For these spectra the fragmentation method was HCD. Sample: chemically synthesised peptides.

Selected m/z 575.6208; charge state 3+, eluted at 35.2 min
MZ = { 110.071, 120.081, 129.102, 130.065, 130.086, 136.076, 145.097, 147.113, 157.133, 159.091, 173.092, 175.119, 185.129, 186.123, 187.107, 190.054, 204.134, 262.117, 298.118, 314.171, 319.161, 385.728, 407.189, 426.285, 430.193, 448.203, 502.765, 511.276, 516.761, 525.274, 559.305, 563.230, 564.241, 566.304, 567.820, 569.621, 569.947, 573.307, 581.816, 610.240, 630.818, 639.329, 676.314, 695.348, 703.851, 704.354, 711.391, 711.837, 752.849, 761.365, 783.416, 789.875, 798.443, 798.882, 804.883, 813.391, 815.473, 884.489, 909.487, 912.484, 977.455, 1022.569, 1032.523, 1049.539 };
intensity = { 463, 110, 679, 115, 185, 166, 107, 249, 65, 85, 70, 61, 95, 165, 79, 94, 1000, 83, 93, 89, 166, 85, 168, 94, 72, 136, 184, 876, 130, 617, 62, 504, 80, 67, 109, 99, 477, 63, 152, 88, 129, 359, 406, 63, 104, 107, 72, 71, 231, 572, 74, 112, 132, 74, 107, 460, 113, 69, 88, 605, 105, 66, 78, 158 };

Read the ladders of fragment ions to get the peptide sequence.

The precursor ion (m/z 575.6208, charge 3+) has a neutral mass of 1723.841 Da.

y series, read from the C-terminus, starting from water plus a proton (19.018):
y1 147.113: +128.095 = K
y2 204.134: +57.021 = G
y3 319.161: +115.027 = D
y4 448.203: +129.042 = E
y5 563.230: +115.027 = D
y6 676.314: +113.084 = L/I
Step from the final y ion to the whole peptide (MH+): 1048.53 = a gap that this step does not resolve

b fragments, read from the N-terminus, starting with one proton (1.007):
b ion 426.285: +425.278 = a gap that this step does not resolve
b ion 798.443: +372.158 = maybe W + W
b ion 912.484: +114.041 = N
b ion 1049.539: +137.055 = H

Partial sequence: <425.278><372.158>NHLDEDGK. L is written for L/I.

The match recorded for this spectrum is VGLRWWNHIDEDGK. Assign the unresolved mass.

The gap of 425.278 is VGLR, calculated 425.275.
The gap of 372.158 is WW, calculated 372.159.
Its calculated mass is 1723.843 Da, and the precursor gives 1723.841.

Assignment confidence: secure, 99%
Peak assignments: {"y1 +K": 147.113, "y2 +G": 204.134, "y3 +D": 319.161, "y4 +E": 448.203, "y5 +D": 563.230, "y6 +I": 676.314, "y7++ +H": 407.189, "y13++": 813.391, "b4": 426.285, "b6 +WW": 798.443, "b7 +N": 912.484, "b8 +H": 1049.539, "b8++": 525.274, "b9++ +I": 581.816, "b10++ +D": 639.329, "b11++ +E": 703.851, "b12++ +D": 761.365, "b13++ +G": 789.875, "y1-NH3": 130.086, "y2-H2O": 186.123, "y2-NH3": 187.107, "y4-H2O": 430.193, "y13-NH3++": 804.883, "b8-NH3": 1032.523, "b8-NH3++": 516.761, "b9-NH3++": 573.307, "b10-NH3++": 630.818, "b12-NH3++": 752.849, "a2": 129.102, "a7": 884.489, "prec-H2O+++": 569.621, "prec-NH3+++": 569.947, "imm. H": 110.071, "imm. W": 159.091, "b11++ isotope": 704.354}